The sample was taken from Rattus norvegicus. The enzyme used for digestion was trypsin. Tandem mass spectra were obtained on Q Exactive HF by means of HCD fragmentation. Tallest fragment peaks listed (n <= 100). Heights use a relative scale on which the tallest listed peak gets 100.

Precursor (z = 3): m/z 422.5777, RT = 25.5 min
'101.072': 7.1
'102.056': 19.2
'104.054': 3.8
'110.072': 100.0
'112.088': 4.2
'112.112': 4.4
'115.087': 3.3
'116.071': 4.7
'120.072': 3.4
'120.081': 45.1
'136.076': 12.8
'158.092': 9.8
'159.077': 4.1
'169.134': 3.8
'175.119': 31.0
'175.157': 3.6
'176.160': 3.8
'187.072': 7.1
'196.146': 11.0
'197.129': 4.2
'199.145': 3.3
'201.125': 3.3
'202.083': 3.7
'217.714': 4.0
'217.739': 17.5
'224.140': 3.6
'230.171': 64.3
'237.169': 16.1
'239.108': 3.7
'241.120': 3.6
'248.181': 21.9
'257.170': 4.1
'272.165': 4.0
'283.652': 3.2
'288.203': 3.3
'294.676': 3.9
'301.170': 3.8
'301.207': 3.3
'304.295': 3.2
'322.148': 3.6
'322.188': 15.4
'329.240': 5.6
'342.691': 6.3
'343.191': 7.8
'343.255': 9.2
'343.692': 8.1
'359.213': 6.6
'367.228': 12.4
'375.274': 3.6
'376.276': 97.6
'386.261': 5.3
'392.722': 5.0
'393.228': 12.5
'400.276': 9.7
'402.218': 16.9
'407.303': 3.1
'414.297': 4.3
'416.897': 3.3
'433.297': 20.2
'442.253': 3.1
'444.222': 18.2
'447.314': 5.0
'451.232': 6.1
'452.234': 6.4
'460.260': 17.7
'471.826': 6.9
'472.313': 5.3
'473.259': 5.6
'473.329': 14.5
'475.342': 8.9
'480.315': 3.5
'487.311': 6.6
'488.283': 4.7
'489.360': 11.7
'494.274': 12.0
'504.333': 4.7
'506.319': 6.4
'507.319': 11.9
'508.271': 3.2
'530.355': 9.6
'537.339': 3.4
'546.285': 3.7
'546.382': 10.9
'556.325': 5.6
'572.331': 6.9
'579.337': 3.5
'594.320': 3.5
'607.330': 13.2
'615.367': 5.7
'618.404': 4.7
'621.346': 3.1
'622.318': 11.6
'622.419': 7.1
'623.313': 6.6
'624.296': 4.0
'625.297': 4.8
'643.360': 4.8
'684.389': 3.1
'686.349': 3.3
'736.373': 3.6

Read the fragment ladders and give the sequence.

The neutral mass is 1264.711 Da for the 3+ precursor at m/z 422.5777.

Beginning at water plus a proton (19.018), read the y ions from the C-terminus:
y1 376.276: +357.258 = K(+229.16)
y2 473.329: +97.053 = P
y3 530.355: +57.026 = G
MH+ exceeds the last y ion by 735.36, corresponding to an unresolved gap

For the b series, read from the N-terminus and start from a proton (1.007):
b1 359.213: +358.206 = E with the terminal +229.16
b2 460.260: +101.047 = T
b3 607.330: +147.070 = F
b4 736.373: +129.043 = E
Last b -> MH+ - H2O (whole peptide): 511.33 = an unresolved gap

The sequence assigned to this spectrum is [+229.1629]-ETFEGPK[+229.1629], and its computed mass is 1264.707 Da.

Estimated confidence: very likely
Labelled peaks: 102.06 (immonium E), 120.08 (immonium F), 230.17 (whole tag), 237.17 (y2^2), 359.21 (b1), 376.28 (y1), 416.90 (prec-17^3), 442.25 (b2-18), 460.26 (b2), 473.33 (y2), 530.36 (y3), 579.34 (a3), 607.33 (b3), 736.37 (b4)